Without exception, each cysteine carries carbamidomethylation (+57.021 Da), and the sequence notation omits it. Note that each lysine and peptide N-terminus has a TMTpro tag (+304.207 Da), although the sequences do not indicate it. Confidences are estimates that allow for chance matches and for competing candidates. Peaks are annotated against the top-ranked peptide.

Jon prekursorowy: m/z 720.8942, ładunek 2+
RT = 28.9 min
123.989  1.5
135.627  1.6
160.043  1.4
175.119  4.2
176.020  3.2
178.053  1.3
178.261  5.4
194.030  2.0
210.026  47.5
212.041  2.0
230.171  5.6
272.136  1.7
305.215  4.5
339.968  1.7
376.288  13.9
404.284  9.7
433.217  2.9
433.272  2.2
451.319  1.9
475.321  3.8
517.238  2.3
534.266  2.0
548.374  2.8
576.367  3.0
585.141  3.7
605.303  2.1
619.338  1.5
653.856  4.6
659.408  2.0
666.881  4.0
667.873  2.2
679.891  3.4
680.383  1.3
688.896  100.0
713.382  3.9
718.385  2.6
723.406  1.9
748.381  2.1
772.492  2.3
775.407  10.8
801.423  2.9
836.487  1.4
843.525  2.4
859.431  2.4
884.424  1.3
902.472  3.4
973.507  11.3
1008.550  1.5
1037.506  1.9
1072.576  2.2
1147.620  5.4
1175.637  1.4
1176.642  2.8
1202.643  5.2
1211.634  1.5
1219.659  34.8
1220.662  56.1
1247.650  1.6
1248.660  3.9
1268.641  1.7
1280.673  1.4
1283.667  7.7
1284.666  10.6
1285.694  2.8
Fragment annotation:
175.119	y1
433.217	y4
534.266	y5
605.303	y6
718.385	y7
1037.506	y10
404.284	b1
475.321	b2
576.367	b3
723.406	b4
836.487	b5
272.136	y2-17
517.238	y5-17
801.423	y8-64
902.472	y9-64
973.507	y10-64
659.408	b4-64
772.492	b5-64
843.525	b6-64
1248.660	b10-18
376.288	a1
548.374	a3
688.896	prec-64^2
305.215	intact tag
Call: VATM(+15.99)LATGSNR
Match probability: 90%
Modified residues: oxidation on M4; Precursor error: +0.8 ppm; Matched intensity: 43%; Bond coverage: 8 of 10; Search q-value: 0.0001; From protein: Growth hormone-inducible transmembrane protein (Ghitm, Q91VC9); Position in protein: 334-344; Neutral mass: 1439.774 Da

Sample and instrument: Taxonomy: Mus musculus. Conditions of this sample: material: heart. Peptides were generated by digestion with trypsin. Peptides were fragmented with HCD and the spectra were recorded on Orbitrap Fusion Lumos.